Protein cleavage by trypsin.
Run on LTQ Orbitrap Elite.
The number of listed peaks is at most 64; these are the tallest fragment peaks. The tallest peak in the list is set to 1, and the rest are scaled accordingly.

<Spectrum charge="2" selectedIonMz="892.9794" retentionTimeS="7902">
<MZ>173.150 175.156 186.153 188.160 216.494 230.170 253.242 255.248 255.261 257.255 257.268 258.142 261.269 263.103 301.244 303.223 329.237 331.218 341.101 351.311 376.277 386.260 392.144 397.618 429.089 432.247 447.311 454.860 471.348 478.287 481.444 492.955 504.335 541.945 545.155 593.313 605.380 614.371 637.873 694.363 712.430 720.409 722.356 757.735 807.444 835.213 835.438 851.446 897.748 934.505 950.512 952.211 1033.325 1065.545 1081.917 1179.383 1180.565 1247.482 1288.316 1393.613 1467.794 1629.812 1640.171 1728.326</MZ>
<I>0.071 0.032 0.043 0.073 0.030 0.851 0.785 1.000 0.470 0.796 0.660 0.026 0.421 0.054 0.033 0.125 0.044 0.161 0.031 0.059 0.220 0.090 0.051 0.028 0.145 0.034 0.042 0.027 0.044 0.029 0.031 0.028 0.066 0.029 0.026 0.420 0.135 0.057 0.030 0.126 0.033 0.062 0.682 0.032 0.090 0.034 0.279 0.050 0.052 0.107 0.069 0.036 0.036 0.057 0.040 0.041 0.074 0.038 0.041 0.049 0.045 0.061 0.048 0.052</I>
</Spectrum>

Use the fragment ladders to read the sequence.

Charge 2+ and m/z 892.9794 put the neutral mass of the precursor at 1783.944 Da.

y series | from C-terminus | start H2O + H+ (19.018):
y1 376.277: +357.259 = K(+229.16)
y2 504.335: +128.058 = Q
y3 605.380: +101.045 = T
y4 720.409: +115.029 = D
y5 851.446: +131.037 = M
y6 950.512: +99.066 = V
Gap between the last y ion and the whole peptide (MH+): 834.44 = an unassigned stretch

b series, read from the N-terminus, starting from a proton (1.007):
b1 331.218: +330.211 = T with the terminal +229.16
b2 478.287: +147.069 = F
b3 593.313: +115.026 = D
b4 722.356: +129.043 = E
b5 835.438: +113.082 = L/I
b6 934.505: +99.067 = V
b7 1065.545: +131.040 = M
b8 1180.565: +115.020 = D
Step from the final b ion to the whole peptide (MH+ - H2O): 586.38 = an unassigned stretch

Matched peptide: [TMT6plex]-TFDEIVMDTQK[TMT6plex]. Calculated mass: 1783.943 Da. The steps do not tell L from I, so the letters chosen there are not shown by the ladders.

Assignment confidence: 99%
Ions assigned:
230.170 → cleaved tag
303.223 → a1
331.218 → b1
376.277 → y1
392.144 → internal-FDE
478.287 → b2
504.335 → y2
593.313 → b3
605.380 → y3
694.363 → a4
720.409 → y4
722.356 → b4
807.444 → a5
835.438 → b5
851.446 → y5
934.505 → b6
950.512 → y6
1065.545 → b7
1180.565 → b8